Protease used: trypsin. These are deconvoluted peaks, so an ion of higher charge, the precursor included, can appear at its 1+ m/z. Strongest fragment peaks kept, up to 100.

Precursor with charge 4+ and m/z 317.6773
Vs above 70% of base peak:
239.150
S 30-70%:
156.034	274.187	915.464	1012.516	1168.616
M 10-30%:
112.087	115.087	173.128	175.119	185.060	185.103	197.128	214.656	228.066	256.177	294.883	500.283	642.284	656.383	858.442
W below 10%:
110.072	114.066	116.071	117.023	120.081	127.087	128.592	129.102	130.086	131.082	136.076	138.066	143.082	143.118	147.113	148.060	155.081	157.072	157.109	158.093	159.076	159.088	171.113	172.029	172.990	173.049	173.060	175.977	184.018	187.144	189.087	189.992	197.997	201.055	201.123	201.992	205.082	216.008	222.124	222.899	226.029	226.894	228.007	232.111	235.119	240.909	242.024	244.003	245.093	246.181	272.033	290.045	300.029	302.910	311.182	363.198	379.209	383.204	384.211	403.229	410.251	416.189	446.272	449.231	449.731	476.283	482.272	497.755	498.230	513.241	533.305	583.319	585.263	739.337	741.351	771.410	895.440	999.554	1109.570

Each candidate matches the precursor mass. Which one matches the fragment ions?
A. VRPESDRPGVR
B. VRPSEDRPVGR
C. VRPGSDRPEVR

The answer is C. Matched ions (b and y): 9 for A, 6 for B and 14 for C.

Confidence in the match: near certain, 99%
Assignments: 112.087: R-NH3 immonium | 120.081: b2-NH3²⁺ | 127.087: int(PG-CO) | 128.592: b2²⁺ | 155.081: int(PG) | 157.109: y1-H2O | 158.093: y1-NH3 | 175.119: y1 | 239.150: b2-NH3 | 256.177: b2 | 274.187: y2 | 311.182: int(RPG) | 383.204: int(RPE) | 403.229: y3 | 410.251: b4 | 416.189: int(GSDR) | 449.231: y8-H2O²⁺ | 449.731: y8-H2O²⁺ isotope | 482.272: y4-H2O | 497.755: b9²⁺ | 498.230: int(DRPE) | 500.283: y4 | 513.241: int(PGSDR) | 656.383: y5 | 771.410: y6 | 858.442: y7 | 915.464: y8 | 1012.516: y9 | 1168.616: y10